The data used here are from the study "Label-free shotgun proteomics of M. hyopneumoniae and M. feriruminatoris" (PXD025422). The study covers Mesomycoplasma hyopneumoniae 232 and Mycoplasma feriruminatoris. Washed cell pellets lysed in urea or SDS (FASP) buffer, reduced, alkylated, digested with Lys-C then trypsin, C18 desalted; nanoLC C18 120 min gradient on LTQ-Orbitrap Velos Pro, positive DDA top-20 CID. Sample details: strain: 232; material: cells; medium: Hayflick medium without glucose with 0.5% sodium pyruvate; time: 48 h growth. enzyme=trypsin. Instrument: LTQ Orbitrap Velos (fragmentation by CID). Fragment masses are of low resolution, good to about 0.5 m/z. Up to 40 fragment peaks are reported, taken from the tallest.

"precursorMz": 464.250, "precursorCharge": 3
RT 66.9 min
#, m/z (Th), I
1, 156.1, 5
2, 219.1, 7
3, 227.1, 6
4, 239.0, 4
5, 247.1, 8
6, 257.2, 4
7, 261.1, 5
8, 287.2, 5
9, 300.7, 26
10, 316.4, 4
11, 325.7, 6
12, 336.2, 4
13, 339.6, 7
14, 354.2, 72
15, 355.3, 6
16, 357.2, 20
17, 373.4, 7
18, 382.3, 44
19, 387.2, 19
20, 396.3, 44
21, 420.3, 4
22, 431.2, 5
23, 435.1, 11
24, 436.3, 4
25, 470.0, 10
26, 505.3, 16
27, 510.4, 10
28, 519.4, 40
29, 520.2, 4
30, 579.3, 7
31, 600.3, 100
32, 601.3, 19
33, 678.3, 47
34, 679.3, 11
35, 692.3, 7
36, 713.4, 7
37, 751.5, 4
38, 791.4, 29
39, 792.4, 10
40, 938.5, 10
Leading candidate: GTKYEVLFVPTH [very high, 99%]
PTMs: none
Monoisotopic mass: 1389.7293 Da
Intensity explained: 82%
Bonds covered: 8 of 11
Neutral mass: 1389.728 Da
Specificity: one end was not made by the enzyme
Order not shown by the fragments: G1-K3, Y4-E5
Assignments: [(156.1, "y1"), (227.1, "y4^2"), (239.0, "y2-H2O"), (257.2, "y2"), (287.2, "b3"), (300.7, "y5^2"), (336.2, "y3-H2O"), (339.6, "b6^2"), (354.2, "y3"), (355.3, "y3 13C"), (357.2, "y6^2"), (387.2, "b7-H2O^2"), (396.3, "b7^2"), (435.1, "y4-H2O"), (436.3, "y4-H2O 13C"), (470.0, "b8^2"), (510.4, "b9-H2O^2"), (519.4, "b9^2"), (579.3, "b5"), (600.3, "y5"), (601.3, "y5 13C"), (678.3, "b6"), (679.3, "b6 13C"), (713.4, "y6"), (791.4, "b7"), (792.4, "b7 13C"), (938.5, "b8")]